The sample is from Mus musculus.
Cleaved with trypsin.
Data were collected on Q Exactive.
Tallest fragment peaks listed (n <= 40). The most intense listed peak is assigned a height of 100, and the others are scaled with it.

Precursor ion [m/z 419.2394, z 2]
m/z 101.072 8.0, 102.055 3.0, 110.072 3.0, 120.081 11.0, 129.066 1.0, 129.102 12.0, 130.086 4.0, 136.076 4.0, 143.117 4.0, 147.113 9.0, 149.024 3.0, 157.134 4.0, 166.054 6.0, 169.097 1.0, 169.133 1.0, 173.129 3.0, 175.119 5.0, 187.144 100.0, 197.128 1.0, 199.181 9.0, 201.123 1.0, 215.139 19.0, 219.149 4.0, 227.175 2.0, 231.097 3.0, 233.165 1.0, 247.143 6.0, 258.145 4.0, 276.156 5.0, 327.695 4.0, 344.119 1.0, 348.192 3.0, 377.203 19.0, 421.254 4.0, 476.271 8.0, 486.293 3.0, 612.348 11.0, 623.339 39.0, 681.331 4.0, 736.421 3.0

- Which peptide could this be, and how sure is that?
  TLFVTEK
Confidence: secure
Other candidates: none close

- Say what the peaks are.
  E immonium 102.055, F immonium 120.081, y1-H2O+ 129.102, y1-NH3+ 130.086, y1+ 147.113, VT-CO internal 173.129, a2+ 187.144, b2-H2O+ 197.128, VT internal 201.123, b2+ 215.139, FV-CO internal 219.149, TE internal 231.097, FV internal 247.143, y2-H2O+ 258.145, y2+ 276.156, FVT internal 348.192, y3+ 377.203, y4+ 476.271, y5+ 623.339, y6+ 736.421

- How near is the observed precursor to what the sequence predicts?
  The calculated m/z comes out at 419.2395, for an error of -0.1 ppm.

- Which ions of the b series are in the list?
  b2.

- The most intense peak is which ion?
  Peak m/z 187.144 -> a2+: the first 2 residues (TL), charge 1+, minus CO.

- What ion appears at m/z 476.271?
  Peak m/z 476.271 -> y4+: the last 4 residues (VTEK), charge 1+.